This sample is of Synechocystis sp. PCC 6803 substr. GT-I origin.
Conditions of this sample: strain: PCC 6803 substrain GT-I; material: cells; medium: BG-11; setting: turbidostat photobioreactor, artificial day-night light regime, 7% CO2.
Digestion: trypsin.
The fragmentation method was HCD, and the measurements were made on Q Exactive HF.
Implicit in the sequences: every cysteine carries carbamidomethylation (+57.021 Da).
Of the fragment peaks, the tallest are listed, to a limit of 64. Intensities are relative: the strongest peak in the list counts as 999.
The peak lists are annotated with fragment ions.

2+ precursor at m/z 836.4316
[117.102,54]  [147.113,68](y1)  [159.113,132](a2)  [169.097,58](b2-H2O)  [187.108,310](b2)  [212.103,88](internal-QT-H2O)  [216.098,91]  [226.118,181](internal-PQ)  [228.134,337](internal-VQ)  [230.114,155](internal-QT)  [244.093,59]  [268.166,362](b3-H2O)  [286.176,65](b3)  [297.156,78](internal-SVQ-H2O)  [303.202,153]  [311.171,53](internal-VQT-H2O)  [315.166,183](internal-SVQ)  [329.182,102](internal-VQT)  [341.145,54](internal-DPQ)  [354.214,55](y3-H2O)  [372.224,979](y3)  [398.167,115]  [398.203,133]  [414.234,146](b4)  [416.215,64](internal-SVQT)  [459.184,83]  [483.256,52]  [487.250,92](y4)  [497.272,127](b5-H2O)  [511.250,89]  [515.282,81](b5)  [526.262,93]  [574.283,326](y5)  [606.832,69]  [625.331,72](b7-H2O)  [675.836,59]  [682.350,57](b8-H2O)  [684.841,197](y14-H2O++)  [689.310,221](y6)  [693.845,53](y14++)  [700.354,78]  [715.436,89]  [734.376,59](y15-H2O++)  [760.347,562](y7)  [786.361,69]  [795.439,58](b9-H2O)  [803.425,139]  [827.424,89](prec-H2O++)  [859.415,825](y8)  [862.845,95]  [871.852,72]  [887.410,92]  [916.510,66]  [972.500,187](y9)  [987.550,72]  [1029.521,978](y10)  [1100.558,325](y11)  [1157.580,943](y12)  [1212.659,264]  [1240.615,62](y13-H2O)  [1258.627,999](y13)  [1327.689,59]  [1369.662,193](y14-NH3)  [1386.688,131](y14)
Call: VSVQTGAGIVADSDPQK (prob. 99%)
Modifications: none | Mass error: +0.7 ppm | Bond coverage: 14 of 16 | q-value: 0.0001 | Taxon: Synechocystis sp. | Order not shown by the fragments: V1-S2, P15-Q16